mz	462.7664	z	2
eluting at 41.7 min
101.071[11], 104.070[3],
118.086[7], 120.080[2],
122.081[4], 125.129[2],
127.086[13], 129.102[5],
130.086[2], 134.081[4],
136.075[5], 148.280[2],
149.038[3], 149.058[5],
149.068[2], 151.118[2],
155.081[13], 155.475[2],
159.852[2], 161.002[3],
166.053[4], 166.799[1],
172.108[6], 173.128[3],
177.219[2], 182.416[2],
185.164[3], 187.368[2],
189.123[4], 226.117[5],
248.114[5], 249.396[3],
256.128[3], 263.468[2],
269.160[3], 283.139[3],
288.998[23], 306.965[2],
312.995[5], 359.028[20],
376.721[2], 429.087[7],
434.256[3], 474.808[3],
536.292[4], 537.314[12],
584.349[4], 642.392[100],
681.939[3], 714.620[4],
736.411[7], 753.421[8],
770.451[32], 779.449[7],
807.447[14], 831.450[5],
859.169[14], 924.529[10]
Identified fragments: 101.071 -> immonium Q, 118.086 -> y1, 127.086 -> a2, 155.081 -> b2, 189.123 -> y2, 226.117 -> internal PQ, 283.139 -> b3, 376.721 -> y7-H2O++, 434.256 -> y8++, 536.292 -> b5, 642.392 -> y6, 736.411 -> b7, 753.421 -> y7-NH3, 770.451 -> y7, 779.449 -> a8, 807.447 -> b8, 924.529 -> precursor
Hits:
1. GPQPRLSAV (99%)
Elemental formula: C40H69N13O12; Monoisotopic mass: 923.5189 Da; Precursor error: -0.7 ppm; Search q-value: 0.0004; Protein: Tubulin epsilon and delta complex protein 2 (TEDC2, Q7L2K0); Observed mass: 923.518 Da

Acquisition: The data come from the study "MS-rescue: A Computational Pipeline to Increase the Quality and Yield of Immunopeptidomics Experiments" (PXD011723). Organism(s): Homo sapiens. Conditions of this sample: strain: Jurkat; material: cells; health: T-cell acute lymphoblastic leukemia; treatment: lysis with sodium deoxycholate; dose: 0.25% (w/v); extract: HLA class I immunoprecipitation (W6/32); fraction: pooled even fractions. The peptides under study were measured in the absence of a protease digestion step. The instrument in this experiment was Orbitrap Fusion Lumos.